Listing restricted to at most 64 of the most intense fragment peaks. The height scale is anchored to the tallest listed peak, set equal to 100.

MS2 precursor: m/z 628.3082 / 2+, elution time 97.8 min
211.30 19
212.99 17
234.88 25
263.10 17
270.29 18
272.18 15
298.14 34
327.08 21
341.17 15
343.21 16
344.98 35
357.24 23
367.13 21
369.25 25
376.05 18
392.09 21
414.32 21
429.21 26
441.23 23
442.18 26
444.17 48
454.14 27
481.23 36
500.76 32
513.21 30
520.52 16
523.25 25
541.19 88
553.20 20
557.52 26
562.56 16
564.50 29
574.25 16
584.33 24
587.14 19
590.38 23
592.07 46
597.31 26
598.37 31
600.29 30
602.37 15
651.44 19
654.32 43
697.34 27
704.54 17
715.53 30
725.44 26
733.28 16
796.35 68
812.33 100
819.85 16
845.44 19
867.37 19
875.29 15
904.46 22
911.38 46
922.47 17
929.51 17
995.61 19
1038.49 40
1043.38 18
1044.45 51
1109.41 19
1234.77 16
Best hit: DTQVSALSFC(+57.02)K (0.99)
PTMs: carbamidomethylation on C10
Molecular formula: C53H86N14O19S
Calculated mass: 1254.5914 Da
Intensity explained: 31%
Bonds covered: 7 of 10
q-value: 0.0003
Precursor neutral mass: 1254.602 Da
Order not shown by the fragments: D1-Q3, F9-C10
Peak labels:
454.14: y3
541.19: y4
654.32: y5
725.44: y6
812.33: y7
911.38: y8
344.98: b3
444.17: b4
602.37: b6
1109.41: b10
327.08: b3-H2O
513.21: b5-H2O
697.34: b7-H2O
574.25: a6

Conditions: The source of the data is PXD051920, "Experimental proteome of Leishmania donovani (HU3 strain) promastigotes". Source species: Leishmania donovani. The sample: strain: HU3; material: promastigote cells; time: mid-logarithmic growth phase; medium: RPMI with 10% fetal bovine serum and hemin. Proteins were subjected to digestion with trypsin. The data come from LTQ Orbitrap Velos. MS2 resolution: low (0.5 m/z tolerance).